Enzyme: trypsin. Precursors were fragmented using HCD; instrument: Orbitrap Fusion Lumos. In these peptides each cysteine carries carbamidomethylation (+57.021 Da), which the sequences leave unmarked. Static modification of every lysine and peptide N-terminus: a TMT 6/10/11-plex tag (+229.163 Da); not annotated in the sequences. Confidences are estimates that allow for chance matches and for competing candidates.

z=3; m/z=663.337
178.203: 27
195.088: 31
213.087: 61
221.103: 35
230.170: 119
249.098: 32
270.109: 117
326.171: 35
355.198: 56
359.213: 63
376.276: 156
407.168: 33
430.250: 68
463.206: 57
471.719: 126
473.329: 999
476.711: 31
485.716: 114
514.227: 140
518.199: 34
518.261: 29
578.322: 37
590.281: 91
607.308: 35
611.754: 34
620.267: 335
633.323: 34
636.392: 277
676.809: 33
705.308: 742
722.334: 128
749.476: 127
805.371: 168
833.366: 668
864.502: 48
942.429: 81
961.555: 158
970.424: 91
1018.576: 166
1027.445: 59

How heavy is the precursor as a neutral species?
Neutral mass: 1986.989 Da; formula: (m/z − 1.00728) × 3.

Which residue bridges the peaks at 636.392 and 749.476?
The gap amounts to 113.084; the matching residue is leucine or isoleucine (L/I) at residue mass 113.084.

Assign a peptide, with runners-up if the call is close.
EACDQHGPDIYPK
Estimated confidence: 99%

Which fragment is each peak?
195.09 internal HG, 213.09 internal PD, 230.17 whole tag, 270.11 internal GPD, 326.17 internal PDI, 359.21 b1, 376.28 y1, 407.17 internal HGPD, 430.25 b2, 473.33 y2, 476.71 b6-H2O++, 485.72 b6++, 514.23 b7++, 578.32 y8++, 590.28 b3, 611.75 b9-NH3++, 620.27 b9++, 636.39 y3, 676.81 b10++, 705.31 b4, 749.48 y4, 805.37 a5, 833.37 b5, 864.50 y5, 942.43 a6, 961.56 y6, 970.42 b6, 1018.58 y7, 1027.45 b7

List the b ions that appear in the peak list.
b1, b2, b3, b4, b5, b6, b7, b9 and b10.

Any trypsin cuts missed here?
No missed cleavages.